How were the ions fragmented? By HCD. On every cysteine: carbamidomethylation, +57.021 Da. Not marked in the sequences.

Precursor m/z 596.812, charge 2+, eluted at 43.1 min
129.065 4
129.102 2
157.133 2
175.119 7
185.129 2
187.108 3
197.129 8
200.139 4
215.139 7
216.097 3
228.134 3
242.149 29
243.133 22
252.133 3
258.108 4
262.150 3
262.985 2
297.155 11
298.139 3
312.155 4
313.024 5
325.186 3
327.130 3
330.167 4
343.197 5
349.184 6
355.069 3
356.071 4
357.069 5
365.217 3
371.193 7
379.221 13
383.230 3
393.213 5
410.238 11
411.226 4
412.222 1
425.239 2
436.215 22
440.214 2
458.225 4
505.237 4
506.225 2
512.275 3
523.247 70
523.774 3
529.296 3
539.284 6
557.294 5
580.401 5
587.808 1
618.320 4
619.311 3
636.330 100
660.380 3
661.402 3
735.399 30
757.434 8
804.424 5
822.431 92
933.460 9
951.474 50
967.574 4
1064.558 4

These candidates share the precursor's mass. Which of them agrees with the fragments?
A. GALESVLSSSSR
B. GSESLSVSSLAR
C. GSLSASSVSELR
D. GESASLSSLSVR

Answer: A, GALESVLSSSSR. How many b and y ions match? 15 for A, 1 for B, 1 for C and 1 for D.

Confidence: confident
Peak identities: 175.119: y1 | 262.150: y2 | 349.184: y3 | 436.215: y4 | 523.247: y5 | 636.330: y6 | 735.399: y7 | 822.431: y8 | 951.474: y9 | 1064.558: y10 | 129.065: b2 | 242.149: b3 | 371.193: b4 | 458.225: b5 | 557.294: b6 | 505.237: y5-H2O | 506.225: y5-NH3 | 618.320: y6-H2O | 804.424: y8-H2O | 933.460: y9-H2O | 523.774: y10-H2O^2+ | 440.214: b5-H2O | 539.284: b6-H2O | 343.197: a4 | 529.296: a6 | 587.808: prec-H2O^2+ | 157.133: AL-CO internal | 185.129: AL internal | 187.108: SV internal | 215.139: LE-CO internal | 243.133: LE internal | 312.155: LES-H2O internal | 330.167: LES internal